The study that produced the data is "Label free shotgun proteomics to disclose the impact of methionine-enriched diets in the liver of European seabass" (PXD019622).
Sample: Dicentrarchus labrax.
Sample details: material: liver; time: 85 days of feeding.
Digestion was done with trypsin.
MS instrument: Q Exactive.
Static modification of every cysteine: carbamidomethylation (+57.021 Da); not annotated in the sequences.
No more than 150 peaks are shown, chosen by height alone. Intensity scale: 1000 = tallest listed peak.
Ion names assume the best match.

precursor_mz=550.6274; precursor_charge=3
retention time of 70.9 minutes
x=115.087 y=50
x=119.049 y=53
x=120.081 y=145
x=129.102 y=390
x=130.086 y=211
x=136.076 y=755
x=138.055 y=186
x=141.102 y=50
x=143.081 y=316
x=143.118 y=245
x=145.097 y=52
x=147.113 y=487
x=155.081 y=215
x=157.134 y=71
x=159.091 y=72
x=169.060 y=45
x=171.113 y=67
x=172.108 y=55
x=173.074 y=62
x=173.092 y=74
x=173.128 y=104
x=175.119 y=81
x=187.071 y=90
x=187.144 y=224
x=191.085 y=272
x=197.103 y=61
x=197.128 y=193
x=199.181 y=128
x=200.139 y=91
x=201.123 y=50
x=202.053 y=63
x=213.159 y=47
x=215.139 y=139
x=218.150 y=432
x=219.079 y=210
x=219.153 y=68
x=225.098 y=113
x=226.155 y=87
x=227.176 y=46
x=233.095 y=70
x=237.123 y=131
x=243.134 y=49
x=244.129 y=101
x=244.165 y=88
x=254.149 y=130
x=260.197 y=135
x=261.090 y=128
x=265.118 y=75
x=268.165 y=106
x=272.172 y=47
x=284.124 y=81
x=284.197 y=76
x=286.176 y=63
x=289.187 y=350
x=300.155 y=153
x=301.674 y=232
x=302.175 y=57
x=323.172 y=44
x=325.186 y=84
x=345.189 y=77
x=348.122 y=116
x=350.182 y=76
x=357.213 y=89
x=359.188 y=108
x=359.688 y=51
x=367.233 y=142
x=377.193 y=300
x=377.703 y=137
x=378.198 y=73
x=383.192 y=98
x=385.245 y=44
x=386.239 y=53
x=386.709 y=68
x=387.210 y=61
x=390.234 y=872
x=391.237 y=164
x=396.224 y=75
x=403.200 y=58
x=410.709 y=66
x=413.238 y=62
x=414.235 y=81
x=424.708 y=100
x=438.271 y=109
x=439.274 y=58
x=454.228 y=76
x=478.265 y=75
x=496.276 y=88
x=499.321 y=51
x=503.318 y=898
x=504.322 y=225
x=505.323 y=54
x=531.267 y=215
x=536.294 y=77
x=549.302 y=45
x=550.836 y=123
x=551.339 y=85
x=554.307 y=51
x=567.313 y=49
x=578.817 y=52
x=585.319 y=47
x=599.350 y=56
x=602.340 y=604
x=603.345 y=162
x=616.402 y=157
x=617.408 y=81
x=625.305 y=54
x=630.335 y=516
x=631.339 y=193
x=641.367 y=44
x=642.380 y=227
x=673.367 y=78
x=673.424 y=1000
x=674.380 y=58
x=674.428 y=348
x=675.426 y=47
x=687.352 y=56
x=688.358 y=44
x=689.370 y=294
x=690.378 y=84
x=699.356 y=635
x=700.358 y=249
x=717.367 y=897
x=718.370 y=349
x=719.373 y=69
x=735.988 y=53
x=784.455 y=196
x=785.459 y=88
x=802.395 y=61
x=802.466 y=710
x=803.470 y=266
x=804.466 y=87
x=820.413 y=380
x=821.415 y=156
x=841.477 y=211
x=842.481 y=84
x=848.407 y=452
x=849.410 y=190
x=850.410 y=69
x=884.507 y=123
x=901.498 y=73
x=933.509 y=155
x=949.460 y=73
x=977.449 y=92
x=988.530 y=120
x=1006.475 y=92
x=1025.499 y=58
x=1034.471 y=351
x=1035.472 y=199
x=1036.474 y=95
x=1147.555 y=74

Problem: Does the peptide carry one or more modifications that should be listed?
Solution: No.

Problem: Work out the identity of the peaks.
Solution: y7+ = 673.424 | y5+ = 503.318 | b7+ = 717.367 | y4+ = 390.234 | immonium Y = 136.076 | y8+ = 802.466 | b7-H2O+ = 699.356 | a6+ = 602.340 | b6+ = 630.335 | y1+ = 147.113 | b8+ = 848.407 | y2+ = 218.150 | y1-H2O+ = 129.102 | a8+ = 820.413 | b10+ = 1034.471 | y3+ = 289.187 | b7+ isotope = 718.370 | y7+ isotope = 674.428 | int AA = 143.081 | b3+ = 377.193 | a7+ = 689.370 | int SM-CO = 191.085 | y8+ isotope = 803.470 | b7-H2O+ isotope = 700.358 | int GI-CO = 143.118 | y5+ isotope = 504.322 | int IT-CO = 187.144 | b5+ = 531.267 | int PG = 155.081 | y1-NH3+ = 130.086 | int SM = 219.079 | b10+ isotope = 1035.472 | y8-H2O+ = 784.455 | b6+ isotope = 631.339 | int IT-H2O = 197.128 | b8+ isotope = 849.410 | y4+ isotope = 391.237 | a6+ isotope = 603.345 | y6+ = 616.402 | a8+ isotope = 821.415 | y9+ = 933.509 | int EGI = 300.155 | int IT = 215.139 | int PGV = 254.149 | int ME = 261.090 | int II-CO = 199.181 | int SME = 348.122 | b7++ = 359.188 | int ITA-H2O = 268.165 | int GVS = 244.129 | b8++ = 424.708 | b10+ 2nd isotope = 1036.474 | b9+ = 977.449 | a10+ = 1006.475 | y2-H2O+ = 200.139 | int EG = 187.071 | int ITAA = 357.213 | y15+++ = 496.276 | y8-H2O+ isotope = 785.459 | y8+ 2nd isotope = 804.466 | a7+ isotope = 690.378 | y6+ isotope = 617.408 | b7-H2O++ = 350.182 | int GII = 284.197 | int TA = 173.092 | b11+ = 1147.555 | b3+ isotope = 378.198 | a9+ = 949.460 | int ME-CO = 233.095 | b7+ 2nd isotope = 719.373 | b8+ 2nd isotope = 850.410 | y2+ isotope = 219.153 | int GI = 171.113 | int ITA = 286.176 | int EGII = 413.238 | y5+ 2nd isotope = 505.323 | y3++ = 145.097 | b7++ isotope = 359.688 | int AA-CO = 115.087 | y2-NH3+ = 201.123 | y7+ 2nd isotope = 675.426 | int II = 227.176 | int EG-H2O = 169.060 | int GIIT = 385.245

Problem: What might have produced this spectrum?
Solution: YGRPGVSMEGIITAAK
Reliability: near certain, 99%
Close rivals: none in contention